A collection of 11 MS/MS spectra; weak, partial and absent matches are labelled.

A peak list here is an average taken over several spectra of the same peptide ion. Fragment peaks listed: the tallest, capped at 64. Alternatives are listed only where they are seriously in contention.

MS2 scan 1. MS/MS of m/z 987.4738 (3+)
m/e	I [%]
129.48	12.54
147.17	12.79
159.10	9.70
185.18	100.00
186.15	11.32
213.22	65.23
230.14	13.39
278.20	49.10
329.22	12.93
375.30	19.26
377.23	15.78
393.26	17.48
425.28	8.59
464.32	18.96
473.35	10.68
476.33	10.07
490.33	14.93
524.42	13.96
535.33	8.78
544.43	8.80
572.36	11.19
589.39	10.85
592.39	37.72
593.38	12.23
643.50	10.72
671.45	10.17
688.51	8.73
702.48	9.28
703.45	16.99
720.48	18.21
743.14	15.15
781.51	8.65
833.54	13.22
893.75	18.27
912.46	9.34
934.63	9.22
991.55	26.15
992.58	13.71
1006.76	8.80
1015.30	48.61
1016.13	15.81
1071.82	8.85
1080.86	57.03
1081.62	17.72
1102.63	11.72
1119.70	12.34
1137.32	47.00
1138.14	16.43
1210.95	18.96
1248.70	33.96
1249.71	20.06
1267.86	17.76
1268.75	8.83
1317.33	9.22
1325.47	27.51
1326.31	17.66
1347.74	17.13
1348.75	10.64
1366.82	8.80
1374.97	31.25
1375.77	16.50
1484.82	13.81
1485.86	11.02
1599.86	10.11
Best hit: LVVDNFLMGWWDHVEQGTLQGAADMK
How sure: 0.99
Mods: none
Theoretical neutral mass: 2959.3997 Da
Matched intensity: 75%
Bond coverage: 23 of 25
Annotation: {"147.17": "y1", "159.10": "imm W", "185.18": "a2", "213.22": "b2", "278.20": "y2", "375.30": "y3-H2O", "393.26": "y3", "464.32": "y4", "524.42": "b5-NH3", "535.33": "y5", "592.39": "y6", "593.38": "y6 iso1", "671.45": "b6-NH3", "688.51": "b6", "702.48": "y7-H2O", "703.45": "y7-NH3", "720.48": "y7", "743.14": "y14++", "833.54": "y8", "893.75": "y16++", "934.63": "y9", "991.55": "y10", "992.58": "y10 iso1", "1015.30": "y18++", "1080.86": "y19++", "1102.63": "y11-NH3", "1119.70": "y11", "1137.32": "y20++", "1210.95": "y21++", "1248.70": "y12", "1249.71": "y12 iso1", "1267.86": "y22++", "1325.47": "y23++", "1347.74": "y13", "1348.75": "y13 iso1", "1374.97": "y24++", "1484.82": "y14", "1485.86": "y14 iso1", "1599.86": "y15"}

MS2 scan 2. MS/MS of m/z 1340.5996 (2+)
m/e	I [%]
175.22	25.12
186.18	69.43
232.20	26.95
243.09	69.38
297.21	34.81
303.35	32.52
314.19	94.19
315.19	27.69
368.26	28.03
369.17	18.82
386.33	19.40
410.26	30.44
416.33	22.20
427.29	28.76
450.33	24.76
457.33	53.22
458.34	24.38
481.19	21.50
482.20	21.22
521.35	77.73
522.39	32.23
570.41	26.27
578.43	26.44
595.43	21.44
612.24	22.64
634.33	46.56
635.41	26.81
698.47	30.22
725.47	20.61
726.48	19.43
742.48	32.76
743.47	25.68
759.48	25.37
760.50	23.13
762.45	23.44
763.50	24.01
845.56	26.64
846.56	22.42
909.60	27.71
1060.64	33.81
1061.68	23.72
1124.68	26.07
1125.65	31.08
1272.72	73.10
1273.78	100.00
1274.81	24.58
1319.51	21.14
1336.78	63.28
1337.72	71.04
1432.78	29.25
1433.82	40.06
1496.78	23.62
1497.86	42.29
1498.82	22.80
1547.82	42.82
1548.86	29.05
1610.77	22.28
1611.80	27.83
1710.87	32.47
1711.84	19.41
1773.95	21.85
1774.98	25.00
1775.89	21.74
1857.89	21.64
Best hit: NAGAIANFFYN[+0.9840]C[+57.0215]PDNTFQIAM[+15.9949]AGR
How sure: 0.65
Not ruled out: NAGAIANFFYNC[+57.0215]PDN[+0.9840]TFQIAM[+15.9949]AGR, probability 0.20; NAGAIAN[+0.9840]FFYNC[+57.0215]PDNTFQIAM[+15.9949]AGR, probability 0.15
Same sequence; the site is what is uncertain.
Annotation (best match): {"175.22": "y1", "186.18": "b2", "232.20": "y2", "243.09": "b3", "297.21": "b4-NH3", "303.35": "y3", "314.19": "b4", "410.26": "b5-NH3", "427.29": "b5", "450.33": "y4", "481.19": "b6-NH3", "521.35": "y5", "522.39": "y5 iso1", "595.43": "b7-NH3", "612.24": "b7", "634.33": "y6", "742.48": "b8-NH3", "759.48": "b8", "762.45": "y7", "909.60": "y8", "1124.68": "y10", "1336.78": "y12", "1496.78": "y13", "1611.80": "y14"}

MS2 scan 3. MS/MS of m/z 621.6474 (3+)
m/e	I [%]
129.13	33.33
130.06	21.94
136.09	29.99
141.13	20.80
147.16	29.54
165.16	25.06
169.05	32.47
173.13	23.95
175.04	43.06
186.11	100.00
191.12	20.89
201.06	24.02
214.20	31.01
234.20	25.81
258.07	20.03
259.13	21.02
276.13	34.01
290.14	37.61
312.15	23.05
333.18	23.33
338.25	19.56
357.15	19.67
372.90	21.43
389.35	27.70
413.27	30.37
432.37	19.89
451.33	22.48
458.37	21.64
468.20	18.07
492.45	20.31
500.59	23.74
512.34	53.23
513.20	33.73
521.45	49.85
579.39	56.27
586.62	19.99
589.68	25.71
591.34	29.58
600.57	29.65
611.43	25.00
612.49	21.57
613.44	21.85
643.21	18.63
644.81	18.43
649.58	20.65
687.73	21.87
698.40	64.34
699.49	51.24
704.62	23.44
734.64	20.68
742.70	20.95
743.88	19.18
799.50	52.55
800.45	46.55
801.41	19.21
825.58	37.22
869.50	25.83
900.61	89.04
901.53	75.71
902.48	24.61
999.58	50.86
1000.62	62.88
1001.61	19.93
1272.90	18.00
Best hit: NVM[+15.9949]Q[+0.9840]TSSVVTTSVVTHR
How sure: 0.95
Mods: oxidation on M3 and deamidation on Q4
Theoretical neutral mass: 1861.9204 Da
Matched intensity: 34%
Bond coverage: 12 of 16
Annotation: {"175.04": "y1", "186.11": "a2", "214.20": "b2", "312.15": "y2", "333.18": "a3", "413.27": "y3", "500.59": "y9++", "512.34": "y4", "591.34": "b5", "611.43": "y5", "687.73": "y13++", "698.40": "y6", "799.50": "y7", "825.58": "y15++", "900.61": "y8", "999.58": "y9"}

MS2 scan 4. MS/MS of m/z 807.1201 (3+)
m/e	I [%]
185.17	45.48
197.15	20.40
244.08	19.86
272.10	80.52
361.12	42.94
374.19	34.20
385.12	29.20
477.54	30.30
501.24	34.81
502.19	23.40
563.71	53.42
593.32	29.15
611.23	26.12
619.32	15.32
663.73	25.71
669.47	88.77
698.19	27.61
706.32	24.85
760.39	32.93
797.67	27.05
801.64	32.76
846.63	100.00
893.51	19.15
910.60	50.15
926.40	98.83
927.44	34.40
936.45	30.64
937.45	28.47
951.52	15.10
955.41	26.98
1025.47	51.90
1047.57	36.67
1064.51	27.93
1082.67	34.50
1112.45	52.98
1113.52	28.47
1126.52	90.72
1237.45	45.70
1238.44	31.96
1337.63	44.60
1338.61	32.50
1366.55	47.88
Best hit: LLLLFKPVSAPQSVSNNHLGER
How sure: 0.90
Mods: none
Theoretical neutral mass: 2418.3383 Da
Matched intensity: 47%
Bond coverage: 9 of 21
Annotation: {"361.12": "y3", "593.32": "y5-H2O", "611.23": "y5", "669.47": "y12++", "698.19": "b13++", "706.32": "b20+++", "797.67": "y15++ or a7", "846.63": "y16++", "910.60": "y17++", "926.40": "y8", "927.44": "y8 iso1", "1025.47": "y9", "1082.67": "b10", "1112.45": "y10", "1113.52": "y10 iso1", "1337.63": "y12", "1338.61": "y12 iso1"}

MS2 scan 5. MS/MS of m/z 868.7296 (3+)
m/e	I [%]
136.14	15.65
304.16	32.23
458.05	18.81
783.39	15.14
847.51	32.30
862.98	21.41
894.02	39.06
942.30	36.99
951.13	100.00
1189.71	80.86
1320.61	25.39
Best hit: LIDQSM[+15.9949]NSVGSHSGTHGSNVFEER
How sure: 0.60
Not ruled out: none of these, probability 0.40
Annotation: {"304.16": "y2", "894.02": "y17++", "951.13": "y18++", "1189.71": "y22++"}

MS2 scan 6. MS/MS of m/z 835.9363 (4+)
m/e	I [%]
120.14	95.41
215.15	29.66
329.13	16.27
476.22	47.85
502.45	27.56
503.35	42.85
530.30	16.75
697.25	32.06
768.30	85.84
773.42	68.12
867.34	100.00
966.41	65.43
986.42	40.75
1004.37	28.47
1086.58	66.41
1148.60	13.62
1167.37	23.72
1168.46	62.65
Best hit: M[+15.9949]VGGTLAEQ[+0.9840]TYLFLGAGEAGTGIAELIALEISK
How sure: 0.60
Not ruled out: none of these, probability 0.40
Annotation: {"120.14": "imm F", "329.13": "y3-H2O", "476.22": "y4", "503.35": "b10++", "773.42": "y7", "1086.58": "y10", "1168.46": "b11 or y23++"}

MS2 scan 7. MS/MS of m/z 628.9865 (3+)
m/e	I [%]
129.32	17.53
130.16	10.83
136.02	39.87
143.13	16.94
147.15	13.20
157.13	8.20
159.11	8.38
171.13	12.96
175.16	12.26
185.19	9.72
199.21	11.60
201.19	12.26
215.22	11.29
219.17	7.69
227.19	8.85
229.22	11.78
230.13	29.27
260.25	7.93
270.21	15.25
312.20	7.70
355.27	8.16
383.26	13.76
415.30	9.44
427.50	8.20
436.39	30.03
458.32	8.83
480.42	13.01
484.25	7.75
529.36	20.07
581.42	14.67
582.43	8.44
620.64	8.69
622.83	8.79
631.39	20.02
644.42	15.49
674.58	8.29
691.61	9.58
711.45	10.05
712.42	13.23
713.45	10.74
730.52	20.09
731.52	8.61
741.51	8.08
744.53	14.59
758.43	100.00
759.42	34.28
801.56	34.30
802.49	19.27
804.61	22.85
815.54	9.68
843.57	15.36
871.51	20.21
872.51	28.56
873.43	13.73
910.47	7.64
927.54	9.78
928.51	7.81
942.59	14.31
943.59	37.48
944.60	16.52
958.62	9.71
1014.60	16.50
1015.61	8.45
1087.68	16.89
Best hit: REATAN[+0.9840]NLAAAGYTGYLK
How sure: 0.85
Not ruled out: REATANN[+0.9840]LAAAGYTGYLK, probability 0.15
Same sequence; the site is what is uncertain.
Mods: deamidation on N6
Theoretical neutral mass: 1883.9377 Da
Matched intensity: 54%
Bond coverage: 13 of 17
Annotation (best match): {"136.02": "imm Y", "147.15": "y1", "260.25": "y2", "436.39": "b8++", "458.32": "b4", "480.42": "y4", "529.36": "b5", "581.42": "y5", "644.42": "b6", "744.53": "y6", "758.43": "b7", "759.42": "b7 iso1", "801.56": "y7", "802.49": "y7 iso1", "804.61": "b16-H2O++", "871.51": "b8", "872.51": "y8", "873.43": "y8 iso1", "942.59": "b9", "943.59": "y9", "944.60": "y9 iso1", "1014.60": "y10", "1015.61": "y10 iso1"}

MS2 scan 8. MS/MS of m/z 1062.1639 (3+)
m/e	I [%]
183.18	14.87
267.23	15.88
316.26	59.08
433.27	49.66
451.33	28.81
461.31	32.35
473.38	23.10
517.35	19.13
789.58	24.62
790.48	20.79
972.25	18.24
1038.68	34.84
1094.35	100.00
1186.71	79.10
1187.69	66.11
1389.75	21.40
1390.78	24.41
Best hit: LDSYMTSAELDEGSVERDPAAASGGMAVQVK
How sure: 0.60
Not ruled out: none of these, probability 0.40
Annotation: {"316.26": "b3", "451.33": "a4", "461.31": "b4-H2O", "473.38": "y4", "789.58": "y8", "1094.35": "y22++", "1186.71": "y13", "1187.69": "y13 iso1"}

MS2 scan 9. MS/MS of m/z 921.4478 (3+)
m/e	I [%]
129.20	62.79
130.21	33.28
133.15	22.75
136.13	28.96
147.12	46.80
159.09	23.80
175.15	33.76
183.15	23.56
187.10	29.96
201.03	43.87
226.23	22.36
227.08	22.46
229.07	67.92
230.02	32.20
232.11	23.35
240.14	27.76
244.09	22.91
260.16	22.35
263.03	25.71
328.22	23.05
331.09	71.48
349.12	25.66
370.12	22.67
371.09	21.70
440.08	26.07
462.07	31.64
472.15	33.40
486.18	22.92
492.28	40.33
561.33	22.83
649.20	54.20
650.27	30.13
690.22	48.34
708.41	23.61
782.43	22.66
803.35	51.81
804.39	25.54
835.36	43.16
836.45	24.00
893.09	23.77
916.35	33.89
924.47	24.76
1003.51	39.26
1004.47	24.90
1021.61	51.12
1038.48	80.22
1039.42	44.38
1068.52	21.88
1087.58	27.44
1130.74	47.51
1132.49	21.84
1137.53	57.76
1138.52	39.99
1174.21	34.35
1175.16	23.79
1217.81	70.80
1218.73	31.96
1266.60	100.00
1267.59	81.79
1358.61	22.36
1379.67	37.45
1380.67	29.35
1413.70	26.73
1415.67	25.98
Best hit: LDVSSSMEKPSGQ[+0.9840]GPEESILESDVIK
How sure: 0.99
Mods: deamidation on Q13
Theoretical neutral mass: 2761.3215 Da
Matched intensity: 30%
Bond coverage: 14 of 25
Annotation: {"147.12": "y1", "201.03": "a2", "229.07": "b2", "260.16": "y2", "328.22": "b3", "561.33": "y5", "690.22": "y6", "708.41": "y13++", "803.35": "y7", "804.39": "y7 iso1", "916.35": "y8", "1003.51": "y9", "1004.47": "y9 iso1", "1087.58": "y20++", "1130.74": "y21++", "1132.49": "y10", "1217.81": "y23++", "1358.61": "y12", "1415.67": "y13"}

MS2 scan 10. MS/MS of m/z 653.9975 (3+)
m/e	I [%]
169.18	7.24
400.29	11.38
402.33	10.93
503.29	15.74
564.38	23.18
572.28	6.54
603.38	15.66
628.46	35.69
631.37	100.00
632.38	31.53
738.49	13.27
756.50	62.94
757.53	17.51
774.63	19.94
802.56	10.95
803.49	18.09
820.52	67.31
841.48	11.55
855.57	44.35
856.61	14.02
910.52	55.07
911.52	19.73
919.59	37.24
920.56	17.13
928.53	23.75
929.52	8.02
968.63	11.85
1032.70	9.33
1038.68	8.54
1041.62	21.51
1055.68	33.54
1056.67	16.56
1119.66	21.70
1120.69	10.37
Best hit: MHYAQPLSIVQQEM[+15.9949]LR
How sure: 0.90
Mods: oxidation on M14
Theoretical neutral mass: 1958.9706 Da
Matched intensity: 62%
Bond coverage: 7 of 15
Annotation: {"503.29": "b4", "564.38": "y4", "603.38": "a5", "631.37": "b5", "632.38": "b5 iso1", "802.56": "y6-H2O", "803.49": "y6-NH3", "820.52": "y6", "841.48": "b7", "910.52": "b8-H2O", "911.52": "b8-H2O iso1", "919.59": "y7", "920.56": "y7 iso1", "928.53": "b8", "929.52": "b8 iso1", "1032.70": "y8", "1041.62": "b9", "1119.66": "y9", "1120.69": "y9 iso1"}

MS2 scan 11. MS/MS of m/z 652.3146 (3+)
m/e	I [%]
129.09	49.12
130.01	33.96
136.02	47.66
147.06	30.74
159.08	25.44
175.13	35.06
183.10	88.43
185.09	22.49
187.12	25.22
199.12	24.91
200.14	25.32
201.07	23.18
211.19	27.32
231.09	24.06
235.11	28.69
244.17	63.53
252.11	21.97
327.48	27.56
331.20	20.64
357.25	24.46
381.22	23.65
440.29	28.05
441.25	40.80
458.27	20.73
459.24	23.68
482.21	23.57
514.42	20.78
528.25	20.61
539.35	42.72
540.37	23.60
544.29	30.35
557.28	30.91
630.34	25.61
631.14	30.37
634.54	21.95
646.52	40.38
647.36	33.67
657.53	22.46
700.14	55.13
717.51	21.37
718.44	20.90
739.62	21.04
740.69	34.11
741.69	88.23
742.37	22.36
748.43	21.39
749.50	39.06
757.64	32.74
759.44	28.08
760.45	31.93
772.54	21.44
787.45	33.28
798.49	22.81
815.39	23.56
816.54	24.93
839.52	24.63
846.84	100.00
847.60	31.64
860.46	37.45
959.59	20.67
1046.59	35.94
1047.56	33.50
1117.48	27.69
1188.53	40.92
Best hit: Q[+0.9840]VNDVPIAASGDGWYHPK
How sure: 0.65
Not ruled out: QVN[+0.9840]DVPIAASGDGWYHPK, probability 0.35
Same sequence; the site is what is uncertain.
Protein match: Indole-3-acetaldehyde oxidase (AO1, O23887)
Annotation (best match): {"129.09": "y1-H2O", "136.02": "imm Y", "147.06": "y1", "159.08": "imm W", "211.19": "b2-H2O", "244.17": "y2", "381.22": "y3", "458.27": "b4", "544.29": "y4", "557.28": "b5", "646.52": "precursor-H2O+++", "700.14": "y13++", "749.50": "y14++", "787.45": "y6", "959.59": "y8", "1046.59": "y9", "1117.48": "y10", "1188.53": "y11"}

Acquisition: Material from Zea mays was analysed. Ion dissociation was performed by HCD. Fragments were measured at unit resolution, so match them within 0.5 m/z.